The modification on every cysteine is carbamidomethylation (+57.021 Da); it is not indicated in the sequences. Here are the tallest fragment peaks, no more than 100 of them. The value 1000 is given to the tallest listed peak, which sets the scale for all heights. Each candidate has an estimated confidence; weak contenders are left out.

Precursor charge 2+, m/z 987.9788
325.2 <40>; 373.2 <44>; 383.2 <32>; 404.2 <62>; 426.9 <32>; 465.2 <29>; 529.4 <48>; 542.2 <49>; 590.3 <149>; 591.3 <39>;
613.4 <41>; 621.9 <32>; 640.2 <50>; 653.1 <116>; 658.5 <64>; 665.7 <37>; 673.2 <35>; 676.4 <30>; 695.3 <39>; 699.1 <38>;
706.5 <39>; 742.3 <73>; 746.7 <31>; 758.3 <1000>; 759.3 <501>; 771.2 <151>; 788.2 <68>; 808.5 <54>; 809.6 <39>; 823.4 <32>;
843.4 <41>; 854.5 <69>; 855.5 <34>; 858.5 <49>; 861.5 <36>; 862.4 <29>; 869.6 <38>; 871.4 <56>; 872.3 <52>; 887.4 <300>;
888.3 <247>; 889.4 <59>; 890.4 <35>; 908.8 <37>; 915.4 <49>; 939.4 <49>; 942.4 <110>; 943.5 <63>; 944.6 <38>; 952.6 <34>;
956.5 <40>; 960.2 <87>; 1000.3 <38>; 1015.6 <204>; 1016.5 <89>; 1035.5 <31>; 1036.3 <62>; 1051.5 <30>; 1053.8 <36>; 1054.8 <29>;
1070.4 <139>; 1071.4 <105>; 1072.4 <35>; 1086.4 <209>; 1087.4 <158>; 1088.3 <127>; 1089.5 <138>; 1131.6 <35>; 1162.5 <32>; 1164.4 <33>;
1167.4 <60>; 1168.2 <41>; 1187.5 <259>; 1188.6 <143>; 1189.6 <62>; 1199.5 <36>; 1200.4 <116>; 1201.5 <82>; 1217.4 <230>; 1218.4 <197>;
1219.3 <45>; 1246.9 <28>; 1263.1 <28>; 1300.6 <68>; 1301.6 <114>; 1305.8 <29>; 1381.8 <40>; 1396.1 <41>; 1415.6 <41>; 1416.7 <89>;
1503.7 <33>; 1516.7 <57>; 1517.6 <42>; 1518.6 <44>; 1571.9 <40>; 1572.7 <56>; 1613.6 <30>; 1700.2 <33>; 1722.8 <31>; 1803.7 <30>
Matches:
* VNNMTDLTAQEPAWQTR (almost certain)
Modifications: none
Monoisotopic mass: 1973.9265 Da
Matched intensity: 57%
Protein match: NADH-quinone oxidoreductase subunit C/D (nuoC, Q8XCW9)
Location: 2-18
Organism: Escherichia coli
Measured neutral mass: 1973.943 Da
Order not shown by the fragments: V1-M4, P12-A13, Q15-R17
Annotation: 758.3 is y6, 759.3 is y6 M+1, 887.4 is y7, 1187.5 is y10, 1217.4 is b11, 1086.4 is y9, 1015.6 is y8, 1218.4 is b11 M+1, 1087.4 is y9 M+1, 771.2 is b7-NH3, 590.3 is y4, 1188.6 is y10 M+1, 1070.4 is b10-H2O, 1200.4 is b11-NH3, 942.4 is b9-H2O, 1016.5 is y8 M+1, 960.2 is b9, 1201.5 is b11-NH3 M+1, 1300.6 is y11, 788.2 is b7, 943.5 is b9-H2O M+1, 404.2 is y3, 1516.7 is y13, 871.4 is b8-H2O, 542.2 is b5-H2O, 1517.6 is y13 M+1, 1415.6 is y12, 591.3 is y4 M+1, 1199.5 is b11-H2O

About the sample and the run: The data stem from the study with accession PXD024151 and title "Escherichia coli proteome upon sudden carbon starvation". This one is from Escherichia coli. Recorded for this sample: material: cells. Protease used: trypsin. Data were collected with CID fragmentation on LTQ Orbitrap Elite. Low-resolution MS/MS; allow 0.5 m/z on fragment masses.